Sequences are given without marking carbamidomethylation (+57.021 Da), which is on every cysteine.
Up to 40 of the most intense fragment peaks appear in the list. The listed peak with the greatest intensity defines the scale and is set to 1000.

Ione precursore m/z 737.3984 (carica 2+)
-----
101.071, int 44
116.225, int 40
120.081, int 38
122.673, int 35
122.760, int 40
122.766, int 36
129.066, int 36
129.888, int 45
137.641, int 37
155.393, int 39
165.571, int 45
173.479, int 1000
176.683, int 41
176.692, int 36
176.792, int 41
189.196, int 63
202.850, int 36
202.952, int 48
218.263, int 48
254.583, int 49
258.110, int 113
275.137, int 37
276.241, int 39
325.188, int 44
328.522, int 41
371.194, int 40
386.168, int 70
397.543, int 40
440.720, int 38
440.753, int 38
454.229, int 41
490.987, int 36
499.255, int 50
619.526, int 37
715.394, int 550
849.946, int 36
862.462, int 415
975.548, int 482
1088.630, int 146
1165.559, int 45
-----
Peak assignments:
- y6, 715.394
- y7, 862.462
- y8, 975.548
- y9, 1088.630
- b2, 129.066
- b3, 258.110
- b4, 386.168
- b5, 499.255
- a2, 101.071
- EQI internal, 371.194
- F immonium, 120.081
Candidate: GAEQILFPCLVAR
Confidence in the match: 0.99
Molecular formula: C66H108N18O18S
Mass error: +0.9 ppm
Share of listed intensity explained: 48%
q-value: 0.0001
Precursor neutral mass: 1472.782 Da

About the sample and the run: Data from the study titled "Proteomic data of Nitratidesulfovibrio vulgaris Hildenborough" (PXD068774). The material is from Nitratidesulfovibrio vulgaris str. Hildenborough. Sample conditions: strain: Hildenborough DSM 644; material: whole cell pellet; treatment: no sulfamethoxazole; dose: 0 µM; medium: hydrogen, acetate, sulfate; time: day 31, late stationary phase; extract: tryptic digest of crude extract. Proteins were proteolysed with trypsin. Measured on Orbitrap Fusion (HCD).